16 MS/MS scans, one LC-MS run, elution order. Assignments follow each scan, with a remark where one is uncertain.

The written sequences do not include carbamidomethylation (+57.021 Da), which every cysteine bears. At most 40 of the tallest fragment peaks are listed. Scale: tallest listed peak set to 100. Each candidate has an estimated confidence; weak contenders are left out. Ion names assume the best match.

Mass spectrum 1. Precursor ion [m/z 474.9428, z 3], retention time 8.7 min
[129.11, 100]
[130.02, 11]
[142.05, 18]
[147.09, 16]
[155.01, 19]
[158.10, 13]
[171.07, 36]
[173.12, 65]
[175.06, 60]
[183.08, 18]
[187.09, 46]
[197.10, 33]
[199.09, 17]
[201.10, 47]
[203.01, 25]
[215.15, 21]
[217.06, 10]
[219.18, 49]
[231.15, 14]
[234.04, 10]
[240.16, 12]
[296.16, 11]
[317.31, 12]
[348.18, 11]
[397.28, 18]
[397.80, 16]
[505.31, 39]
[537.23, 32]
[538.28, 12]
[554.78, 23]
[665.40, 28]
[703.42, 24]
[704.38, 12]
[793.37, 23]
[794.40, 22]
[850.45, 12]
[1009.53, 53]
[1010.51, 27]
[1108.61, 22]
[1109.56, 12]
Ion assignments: 175.06 = y1 +R, 537.23 = y4 +FSK, 665.40 = y5 +Q, 793.37 = y6 +K, 397.28 = y6(2+), 1009.53 = y8 +SE, 505.31 = y8(2+), 1108.61 = y9 +V, 554.78 = y9(2+), 215.15 = b2 +IT, 158.10 = y1-NH3, 197.10 = b2-H2O, 296.16 = b3-H2O, 187.09 = a2, 538.28 = y4 13C, 1010.51 = y8 13C, 1109.56 = y9 13C
Interpretation: ITVVSEKQFSKR selected as M+1
Chance of being right: 99%
Chemical formula: C63H108N18O19
Calculated monoisotopic mass: 1420.8038 Da
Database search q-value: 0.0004
Species: Homo sapiens

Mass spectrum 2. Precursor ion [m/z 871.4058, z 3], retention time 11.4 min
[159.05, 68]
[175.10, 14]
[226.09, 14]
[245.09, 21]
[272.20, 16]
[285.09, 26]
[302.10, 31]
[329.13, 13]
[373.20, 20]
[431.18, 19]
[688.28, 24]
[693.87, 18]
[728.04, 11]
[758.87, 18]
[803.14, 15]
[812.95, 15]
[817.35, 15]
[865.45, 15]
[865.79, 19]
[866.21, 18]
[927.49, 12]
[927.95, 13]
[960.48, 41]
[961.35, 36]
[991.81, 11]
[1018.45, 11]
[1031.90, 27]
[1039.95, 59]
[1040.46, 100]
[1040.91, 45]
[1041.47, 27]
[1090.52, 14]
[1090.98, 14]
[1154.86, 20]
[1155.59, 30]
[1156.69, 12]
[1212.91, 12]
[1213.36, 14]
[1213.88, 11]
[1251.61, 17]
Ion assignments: 175.10 = y1 +R, 272.20 = y2 +P, 373.20 = y3 +T, 960.48 = y9, 1251.61 = y12 +PGH, 927.49 = y17(2+), 991.81 = y18(2+) +K, 1040.46 = y19(2+) +P, 693.87 = y19(3+), 1090.98 = y20(2+) +T, 1212.91 = y22(2+) +DE, 302.10 = b2 +WD, 431.18 = b3 +E, 817.35 = b14-NH3(2+) or b14-H2O(2+), 159.05 = imm(W)
Interpretation: WDETPKTERDTPGHGSGWAETPR selected as M+2
Chance of being right: 99%
Chemical formula: C112H164N34O39
Calculated monoisotopic mass: 2609.1895 Da
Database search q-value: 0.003
Species: Homo sapiens

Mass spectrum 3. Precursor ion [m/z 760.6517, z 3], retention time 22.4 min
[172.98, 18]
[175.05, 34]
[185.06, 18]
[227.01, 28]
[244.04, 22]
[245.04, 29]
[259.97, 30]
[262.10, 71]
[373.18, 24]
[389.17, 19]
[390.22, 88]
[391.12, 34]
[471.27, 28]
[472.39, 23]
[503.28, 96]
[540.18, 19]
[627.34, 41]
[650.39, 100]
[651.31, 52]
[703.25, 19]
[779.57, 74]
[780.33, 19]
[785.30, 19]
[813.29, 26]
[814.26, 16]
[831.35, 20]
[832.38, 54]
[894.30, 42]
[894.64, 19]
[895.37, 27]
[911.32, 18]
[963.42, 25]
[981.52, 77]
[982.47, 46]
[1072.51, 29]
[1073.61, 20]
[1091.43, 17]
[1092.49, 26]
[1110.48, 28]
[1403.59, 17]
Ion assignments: 175.05 = y1 +R, 262.10 = y2 +S, 390.22 = y3 +Q, 503.28 = y4 +L, 650.39 = y5 +F, 779.57 = y6 +E, 981.52 = y8 +SD, 1110.48 = y9 +E, 244.04 = b2 +SR, 471.27 = b4 +IN, 911.32 = b8, 245.04 = y2-NH3, 373.18 = y3-NH3, 963.42 = y8-H2O, 1092.49 = y9-H2O, 540.18 = b5-H3PO4, 627.34 = b6-H3PO4, 1072.51 = b11-H3PO4, 1403.59 = b14-H3PO4, 894.30 = y7 or b8-NH3, 651.31 = y5 13C, 982.47 = y8 13C, 1073.61 = b11-H3PO4 13C
Interpretation: SRINS[Phospho]SGESGDESDEFLQSR
Chance of being right: 40%
Next best: SRINSS[Phospho]GESGDESDEFLQSR, probability 30%; SRINSSGES[Phospho]GDESDEFLQSR, probability 25%
The site of the modification is ambiguous.
Species: Homo sapiens

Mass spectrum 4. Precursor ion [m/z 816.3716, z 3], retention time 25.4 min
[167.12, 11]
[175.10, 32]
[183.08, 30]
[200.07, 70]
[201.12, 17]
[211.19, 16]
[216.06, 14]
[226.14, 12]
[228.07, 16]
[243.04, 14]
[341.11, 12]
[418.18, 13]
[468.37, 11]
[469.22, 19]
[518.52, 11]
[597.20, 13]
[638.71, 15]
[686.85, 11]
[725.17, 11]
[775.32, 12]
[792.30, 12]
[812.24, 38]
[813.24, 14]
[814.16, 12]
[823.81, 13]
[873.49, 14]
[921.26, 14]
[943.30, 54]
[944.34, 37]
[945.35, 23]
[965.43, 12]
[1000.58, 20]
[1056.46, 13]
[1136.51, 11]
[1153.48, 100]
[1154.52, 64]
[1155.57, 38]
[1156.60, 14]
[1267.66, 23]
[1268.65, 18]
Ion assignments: 175.10 = y1 +R, 597.20 = y4 +CFD, 725.17 = y5 +Q, 812.24 = y6 +S, 943.30 = y7 +M, 1056.46 = y8 +I, 1153.48 = y9 +P, 1267.66 = y10 +N, 228.07 = b2 +NL, 243.04 = b4(2+) +KE, 686.85 = b12-H2O(2+), 200.07 = a2, 638.71 = b11-NH3(2+) or b11-H2O(2+), 1136.51 = b19(2+) or y9-NH3, 813.24 = y6 13C, 944.34 = y7 13C, 1154.52 = y9 13C, 1268.65 = y10 13C
Interpretation: NLKETMCSSKNPIMSQCFDR selected as M+1
Chance of being right: 99%
Chemical formula: C99H164N30O34S4
Calculated monoisotopic mass: 2445.0909 Da
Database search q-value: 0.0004
Species: Homo sapiens

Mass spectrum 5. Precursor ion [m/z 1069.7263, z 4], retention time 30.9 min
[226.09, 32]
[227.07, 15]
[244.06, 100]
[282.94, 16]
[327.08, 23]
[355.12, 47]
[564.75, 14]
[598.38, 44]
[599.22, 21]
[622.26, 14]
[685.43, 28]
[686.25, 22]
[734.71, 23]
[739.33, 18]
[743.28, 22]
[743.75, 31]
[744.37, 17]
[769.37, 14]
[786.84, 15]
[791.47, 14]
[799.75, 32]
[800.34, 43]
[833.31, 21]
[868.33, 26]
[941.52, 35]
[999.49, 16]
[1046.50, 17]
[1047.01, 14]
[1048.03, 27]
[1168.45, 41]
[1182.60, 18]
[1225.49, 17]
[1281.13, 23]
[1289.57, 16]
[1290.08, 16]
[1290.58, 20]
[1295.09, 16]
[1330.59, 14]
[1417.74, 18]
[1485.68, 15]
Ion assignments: 244.06 = y2 +PK, 598.38 = y5 +PQE, 685.43 = y6 +S, 941.52 = y8 +QQ, 1182.60 = y10 +LK, 1046.50 = y18(2+), 1168.45 = y21(2+) +GAD, 1290.08 = y23(2+) +EN[Deamidated], 739.33 = b7, 868.33 = b8 +E, 999.49 = b9 +M, 564.75 = b10(2+) +E, 622.26 = b11(2+) +N, 1485.68 = b13 +EN, 743.75 = b13(2+), 800.34 = b14(2+) +L, 226.09 = y2-H2O, 355.12 = y3-H2O, 1281.13 = y23-H2O(2+), 1330.59 = y24-H2O(2+), 327.08 = b3-H2O, 1225.49 = y22(2+) or b11-NH3, 599.22 = y5 13C
Interpretation: SKEGHSLEMENENLVEN[Deamidated]GADSDEDDNSFLKQQSPQEPK
Chance of being right: 55%
Next best: SKEGHSLEMENENLVENGADSDEDDN[Deamidated]SFLKQQSPQEPK, probability 15%; SKEGHSLEMENENLVENGADSDEDDNSFLKQQSPQEPK selected as M+1, probability 15%
Deamidation and a 13C precursor both add about 1 Da.
Species: Homo sapiens

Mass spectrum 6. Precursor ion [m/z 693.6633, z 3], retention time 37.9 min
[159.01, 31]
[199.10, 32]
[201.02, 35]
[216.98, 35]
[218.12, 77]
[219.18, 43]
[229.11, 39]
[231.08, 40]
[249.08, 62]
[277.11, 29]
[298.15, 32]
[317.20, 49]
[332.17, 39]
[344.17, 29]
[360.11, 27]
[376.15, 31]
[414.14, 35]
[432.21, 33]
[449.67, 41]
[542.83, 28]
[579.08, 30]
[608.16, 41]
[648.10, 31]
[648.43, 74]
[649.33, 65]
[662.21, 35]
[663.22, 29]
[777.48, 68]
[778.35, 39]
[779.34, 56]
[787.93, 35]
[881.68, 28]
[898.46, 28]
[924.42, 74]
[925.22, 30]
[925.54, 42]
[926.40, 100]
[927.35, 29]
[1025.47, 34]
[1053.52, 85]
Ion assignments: 218.12 = y2 +AK, 317.20 = y3 +V, 432.21 = y4 +D, 648.43 = y6 +SE, 777.48 = y7 +E, 924.42 = y8 +F, 1053.52 = y9 +E, 159.01 = b2 +TG, 360.11 = b4 +NS, 779.34 = b8, 926.40 = b9 +F, 1025.47 = b10 +V, 881.68 = b16(2+), 898.46 = a9, 778.35 = y7 13C, 927.35 = b9 13C
Interpretation: TGNSKGYAFVEFESEDVAK selected as M+1
Chance of being right: 99%
Chemical formula: C92H136N22O33
Calculated monoisotopic mass: 2076.9640 Da
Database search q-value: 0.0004
Species: Homo sapiens

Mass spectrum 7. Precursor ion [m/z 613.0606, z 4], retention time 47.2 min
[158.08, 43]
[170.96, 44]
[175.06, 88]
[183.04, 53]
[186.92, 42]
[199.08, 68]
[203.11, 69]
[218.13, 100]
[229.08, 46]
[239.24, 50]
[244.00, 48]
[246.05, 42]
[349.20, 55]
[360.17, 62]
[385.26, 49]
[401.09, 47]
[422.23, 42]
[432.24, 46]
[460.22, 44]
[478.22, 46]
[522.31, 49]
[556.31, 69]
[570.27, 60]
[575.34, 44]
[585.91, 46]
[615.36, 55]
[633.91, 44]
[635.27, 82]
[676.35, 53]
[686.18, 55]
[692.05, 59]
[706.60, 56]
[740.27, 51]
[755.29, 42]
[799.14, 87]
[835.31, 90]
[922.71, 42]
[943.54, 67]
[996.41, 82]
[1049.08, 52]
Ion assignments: 218.13 = y2 +AK, 349.20 = y3 +M, 478.22 = y4 +E, 835.31 = y7 +EEV, 996.41 = y17(2+), 422.23 = b7(2+)
Interpretation: QSLEEQKKLEGELTEEVEMAK selected as M+1
Chance of being right: 90%
Chemical formula: C103H174N26O40S
Calculated monoisotopic mass: 2447.2101 Da
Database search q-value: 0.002
Species: Homo sapiens

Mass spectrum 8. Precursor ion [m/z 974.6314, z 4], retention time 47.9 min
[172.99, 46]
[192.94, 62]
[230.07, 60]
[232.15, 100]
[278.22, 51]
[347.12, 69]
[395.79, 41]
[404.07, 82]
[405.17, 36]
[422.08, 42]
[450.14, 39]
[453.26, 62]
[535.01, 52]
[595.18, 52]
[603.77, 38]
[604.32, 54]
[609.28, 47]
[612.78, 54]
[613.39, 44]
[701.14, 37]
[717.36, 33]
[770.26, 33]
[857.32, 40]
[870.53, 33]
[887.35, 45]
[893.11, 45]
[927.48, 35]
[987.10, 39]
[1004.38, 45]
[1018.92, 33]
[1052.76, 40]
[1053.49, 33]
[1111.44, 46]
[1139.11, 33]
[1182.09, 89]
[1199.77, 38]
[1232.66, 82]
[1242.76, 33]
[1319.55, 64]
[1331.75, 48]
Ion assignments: 232.15 = y2 +GR, 347.12 = y3 +D, 893.11 = y23(3+), 230.07 = b3 +GGD, 450.14 = b5 +GY, 887.35 = b18(2+), 1111.44 = b22(2+)
Interpretation: GGDGYDGGYGGFDDYGGYNNYGYGNDGFDDRMRDGR selected as M+1
Chance of being right: 90%
Chemical formula: C165H216N48O62S
Calculated monoisotopic mass: 3893.4945 Da
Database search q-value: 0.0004
Species: Homo sapiens

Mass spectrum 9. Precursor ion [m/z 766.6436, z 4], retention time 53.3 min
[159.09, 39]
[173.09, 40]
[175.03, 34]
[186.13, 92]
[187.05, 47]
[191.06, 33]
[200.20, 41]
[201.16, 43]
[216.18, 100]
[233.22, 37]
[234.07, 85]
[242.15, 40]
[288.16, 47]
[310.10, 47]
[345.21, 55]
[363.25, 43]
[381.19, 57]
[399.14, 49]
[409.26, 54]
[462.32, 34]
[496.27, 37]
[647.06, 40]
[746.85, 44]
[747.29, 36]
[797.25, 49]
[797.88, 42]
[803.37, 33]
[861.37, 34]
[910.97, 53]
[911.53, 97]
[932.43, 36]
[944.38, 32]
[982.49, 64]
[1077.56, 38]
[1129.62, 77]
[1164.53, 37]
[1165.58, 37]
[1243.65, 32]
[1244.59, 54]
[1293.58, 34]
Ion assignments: 234.07 = y2 +SK, 363.25 = y3 +E, 462.32 = y4 +V, 1077.56 = y9, 1164.53 = y10 +S, 647.06 = y11(2+) +Q, 803.37 = y14(2+) +LSI, 910.97 = y16(2+) +TN, 186.13 = b2 +GK, 982.49 = b10, 1129.62 = b11 +F
Interpretation: GKPPDVSTEAFLTNLSIQSKQEETVESK selected as M+1
Chance of being right: 98%
Chemical formula: C132H216N34O49
Calculated monoisotopic mass: 3061.5455 Da
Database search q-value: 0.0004
Species: Homo sapiens

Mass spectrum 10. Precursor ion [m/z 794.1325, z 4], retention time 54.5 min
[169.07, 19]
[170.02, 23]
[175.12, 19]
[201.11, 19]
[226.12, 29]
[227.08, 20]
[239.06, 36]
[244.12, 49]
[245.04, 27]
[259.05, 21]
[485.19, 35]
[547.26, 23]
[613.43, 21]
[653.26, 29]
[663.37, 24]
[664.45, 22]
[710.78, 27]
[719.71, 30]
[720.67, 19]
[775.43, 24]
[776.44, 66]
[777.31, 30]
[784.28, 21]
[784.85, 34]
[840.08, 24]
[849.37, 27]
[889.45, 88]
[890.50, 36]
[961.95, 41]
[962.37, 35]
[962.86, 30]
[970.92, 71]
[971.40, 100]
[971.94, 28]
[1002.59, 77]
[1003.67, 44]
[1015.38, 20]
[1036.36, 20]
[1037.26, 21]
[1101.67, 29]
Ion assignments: 244.12 = y2 +PK, 613.43 = y5 +NRV, 776.44 = y6 +Y, 889.45 = y7 +I, 1002.59 = y8 +I, 1101.67 = y9 +V, 239.06 = b2 +HT, 485.19 = b4 +MD, 719.71 = b13(2+), 784.28 = b14(2+) +E, 849.37 = b15(2+) +E, 971.40 = b17(2+) +ED, 1036.36 = b18(2+) +M, 226.12 = y2-H2O, 710.78 = b13-H2O(2+), 775.43 = b14-H2O(2+), 961.95 = b17-H2O(2+), 777.31 = y6 13C, 890.50 = y7 13C, 1003.67 = y8 13C
Interpretation: HTMDGPRQDATLDEEEDMVIIYNRVPK selected as M+1
Chance of being right: 90%
Chemical formula: C134H214N38O47S2
Calculated monoisotopic mass: 3171.4965 Da
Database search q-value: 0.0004
Species: Homo sapiens

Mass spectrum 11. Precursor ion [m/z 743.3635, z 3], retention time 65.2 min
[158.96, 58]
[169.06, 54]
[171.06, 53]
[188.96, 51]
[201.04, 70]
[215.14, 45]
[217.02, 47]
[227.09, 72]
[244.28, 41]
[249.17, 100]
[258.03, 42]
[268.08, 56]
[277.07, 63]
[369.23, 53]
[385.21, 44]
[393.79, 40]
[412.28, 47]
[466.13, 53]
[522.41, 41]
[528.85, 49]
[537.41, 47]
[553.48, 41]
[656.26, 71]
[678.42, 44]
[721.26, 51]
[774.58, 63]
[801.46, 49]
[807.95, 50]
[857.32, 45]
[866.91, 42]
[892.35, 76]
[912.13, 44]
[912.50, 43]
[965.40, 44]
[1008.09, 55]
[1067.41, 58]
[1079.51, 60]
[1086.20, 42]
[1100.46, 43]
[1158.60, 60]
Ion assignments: none
Interpretation: unidentified

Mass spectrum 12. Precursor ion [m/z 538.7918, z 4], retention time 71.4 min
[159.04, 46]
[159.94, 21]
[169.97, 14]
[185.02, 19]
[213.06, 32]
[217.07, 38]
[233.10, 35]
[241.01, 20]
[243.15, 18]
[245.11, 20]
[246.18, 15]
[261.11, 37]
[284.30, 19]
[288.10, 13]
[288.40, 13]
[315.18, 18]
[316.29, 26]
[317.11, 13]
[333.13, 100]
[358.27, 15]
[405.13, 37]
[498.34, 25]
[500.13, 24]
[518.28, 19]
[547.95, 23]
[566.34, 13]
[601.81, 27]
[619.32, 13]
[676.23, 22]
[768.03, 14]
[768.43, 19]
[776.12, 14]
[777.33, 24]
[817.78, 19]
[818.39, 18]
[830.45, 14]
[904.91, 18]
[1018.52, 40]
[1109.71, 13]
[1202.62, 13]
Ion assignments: 333.13 = y2 +WK, 498.34 = y7(2+), 619.32 = y9(2+) +KI, 676.23 = y10(2+) +N, 768.03 = y12(2+) +AL, 817.78 = y13(2+) +V, 405.13 = b3 +CPF, 518.28 = b4 +I, 315.18 = y2-H2O, 500.13 = b4-H2O, 159.04 = imm(W)
Interpretation: CPFIVALNKIDRLYDWK selected as M+1
Chance of being right: 90%
Chemical formula: C101H155N25O25S
Calculated monoisotopic mass: 2150.1347 Da
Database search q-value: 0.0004
Species: Homo sapiens

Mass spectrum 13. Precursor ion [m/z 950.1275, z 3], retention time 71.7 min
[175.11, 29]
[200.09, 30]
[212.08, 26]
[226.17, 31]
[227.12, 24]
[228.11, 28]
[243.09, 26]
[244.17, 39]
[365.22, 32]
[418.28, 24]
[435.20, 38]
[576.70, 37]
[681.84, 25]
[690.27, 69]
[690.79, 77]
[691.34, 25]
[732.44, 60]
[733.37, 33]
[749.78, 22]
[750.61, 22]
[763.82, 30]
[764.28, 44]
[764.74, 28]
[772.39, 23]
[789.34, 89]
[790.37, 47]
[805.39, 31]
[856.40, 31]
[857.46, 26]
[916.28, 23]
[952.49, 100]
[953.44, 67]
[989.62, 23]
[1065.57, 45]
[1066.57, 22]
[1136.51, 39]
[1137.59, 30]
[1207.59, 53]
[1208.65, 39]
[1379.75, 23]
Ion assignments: 175.11 = y1 +R, 435.20 = y3 +PY, 732.44 = y6 +PAE, 789.34 = y7 +G, 952.49 = y8 +Y, 1065.57 = y9 +L, 1136.51 = y10 +A, 1207.59 = y11 +A, 228.11 = b2 +IN, 365.22 = b3 +H, 805.39 = b7, 989.62 = b9 +LA, 1379.75 = b12 +DCD, 690.79 = b12(2+), 764.28 = b13(2+) +F, 856.40 = b15(2+) +LA, 418.28 = y3-NH3, 772.39 = y7-NH3, 200.09 = a2, 733.37 = y6 13C, 790.37 = y7 13C, 953.44 = y8 13C, 1066.57 = y9 13C, 1137.59 = y10 13C, 1208.65 = y11 13C
Interpretation: INHVFGHLADCDFLAALYGPAEPYR selected as M+2
Chance of being right: 99%
Chemical formula: C131H188N34O36S
Calculated monoisotopic mass: 2845.3646 Da
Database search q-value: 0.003
Species: Homo sapiens

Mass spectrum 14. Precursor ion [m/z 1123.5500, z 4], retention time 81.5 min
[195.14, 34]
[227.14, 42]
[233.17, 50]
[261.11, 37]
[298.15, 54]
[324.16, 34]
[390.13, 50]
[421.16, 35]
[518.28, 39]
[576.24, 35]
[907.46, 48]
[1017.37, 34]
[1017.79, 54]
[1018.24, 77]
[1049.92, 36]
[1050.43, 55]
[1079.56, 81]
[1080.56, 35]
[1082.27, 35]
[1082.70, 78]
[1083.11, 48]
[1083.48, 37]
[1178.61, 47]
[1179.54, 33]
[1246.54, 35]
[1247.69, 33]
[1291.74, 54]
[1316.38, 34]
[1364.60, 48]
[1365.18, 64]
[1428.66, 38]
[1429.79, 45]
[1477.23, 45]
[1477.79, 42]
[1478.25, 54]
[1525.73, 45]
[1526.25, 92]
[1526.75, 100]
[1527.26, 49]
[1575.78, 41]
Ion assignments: 907.46 = y7, 1079.56 = y9 +GD, 1178.61 = y10 +V, 1291.74 = y11 +L, 1364.60 = y23(2+), 1477.23 = y25(2+) +PE, 1526.25 = y26(2+) +P, 1017.79 = y26(3+), 1049.92 = y27(3+) +P, 1082.27 = y28(3+) +P, 261.11 = b2 +FL, 390.13 = b3 +E, 576.24 = b4 +W, 1246.54 = b10, 233.17 = a2, 1428.66 = y12 or y24(2+), 1080.56 = y9 13C, 1179.54 = y10 13C, 1247.69 = b10 13C
Interpretation: FLEWMQNPEAPPPPEPTWEEQQTSVLHLVGDNFRETLK selected as M+1
Chance of being right: 85%
Chemical formula: C204H301N51O62S
Calculated monoisotopic mass: 4489.1689 Da
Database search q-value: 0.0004
Species: Homo sapiens

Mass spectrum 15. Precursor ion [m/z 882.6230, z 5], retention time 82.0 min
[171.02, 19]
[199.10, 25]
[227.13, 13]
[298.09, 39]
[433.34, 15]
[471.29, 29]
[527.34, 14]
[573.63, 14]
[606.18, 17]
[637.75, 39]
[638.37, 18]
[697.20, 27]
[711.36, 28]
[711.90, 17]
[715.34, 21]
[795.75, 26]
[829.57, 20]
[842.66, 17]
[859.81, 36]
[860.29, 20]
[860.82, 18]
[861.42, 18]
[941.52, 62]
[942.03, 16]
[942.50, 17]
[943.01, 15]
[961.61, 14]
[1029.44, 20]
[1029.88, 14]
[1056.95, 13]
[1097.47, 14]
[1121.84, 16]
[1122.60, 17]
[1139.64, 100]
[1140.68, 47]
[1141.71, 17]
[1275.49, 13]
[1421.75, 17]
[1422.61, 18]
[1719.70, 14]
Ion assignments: 715.34 = y7, 941.52 = y9 +PE, 471.29 = y9(2+), 1139.64 = y11 +PT, 573.63 = b9(2+), 637.75 = b10(2+) +Q, 1421.75 = b11 +F, 711.36 = b11(2+), 795.75 = b13(2+) +PA, 859.81 = b14(2+) +E, 1029.44 = b17(2+) +PLE, 1121.84 = b19(2+) +LA, 527.34 = y5-H2O, 1122.60 = y11-NH3, 1140.68 = y11 13C, 1422.61 = b11 13C
Interpretation: DSYQRHETEQFPAEPLELAKDYVCSQFPTPEAVLEGAR selected as M+1
Chance of being right: 85%
Chemical formula: C194H291N51O65S
Calculated monoisotopic mass: 4407.0754 Da
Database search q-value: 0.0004
Species: Homo sapiens

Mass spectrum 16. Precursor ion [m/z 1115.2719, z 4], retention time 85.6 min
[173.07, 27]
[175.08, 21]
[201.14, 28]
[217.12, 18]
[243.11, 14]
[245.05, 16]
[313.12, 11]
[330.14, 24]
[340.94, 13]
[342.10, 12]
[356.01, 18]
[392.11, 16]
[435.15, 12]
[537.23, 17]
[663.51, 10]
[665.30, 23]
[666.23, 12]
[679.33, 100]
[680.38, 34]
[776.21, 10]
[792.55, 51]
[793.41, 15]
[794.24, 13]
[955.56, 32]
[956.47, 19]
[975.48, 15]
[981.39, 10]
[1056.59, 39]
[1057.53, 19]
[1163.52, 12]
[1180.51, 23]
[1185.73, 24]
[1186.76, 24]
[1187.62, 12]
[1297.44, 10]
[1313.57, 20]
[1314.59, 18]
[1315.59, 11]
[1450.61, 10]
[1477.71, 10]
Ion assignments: 175.08 = y1 +R, 679.33 = y5, 792.55 = y6 +L, 955.56 = y7 +Y, 1056.59 = y8 +T, 1185.73 = y9 +E, 1313.57 = y10 +Q, 1450.61 = y23(2+), 201.14 = b2 +SL, 330.14 = b3 +E, 173.07 = a2, 981.39 = b9-H2O or b18-H2O(2+), 680.38 = y5 13C, 793.41 = y6 13C, 956.47 = y7 13C, 1057.53 = y8 13C
Interpretation: SLEYCSTASIDSENPPDLNKIWSEPFYQETYLPYMIR selected as M+1
Chance of being right: 90%
Chemical formula: C201H294N46O65S2
Calculated monoisotopic mass: 4456.0556 Da
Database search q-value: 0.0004
Species: Homo sapiens

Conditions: Origin (species): Homo sapiens. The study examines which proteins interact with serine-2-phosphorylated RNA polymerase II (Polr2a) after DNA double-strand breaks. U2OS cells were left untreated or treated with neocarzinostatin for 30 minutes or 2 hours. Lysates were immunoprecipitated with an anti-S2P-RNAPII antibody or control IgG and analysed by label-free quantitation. Experimental condition: strain: U2OS; material: cell lysate immunoprecipitate; treatment: neocarzinostatin; time: 30 min; antibody: S2P-RNAPII; extract: immunoprecipitation, on-bead digestion. Digest: trypsin. The fragmentation method was HCD, and the measurements were made on Orbitrap Fusion Lumos. MS2 resolution: low (0.5 m/z tolerance).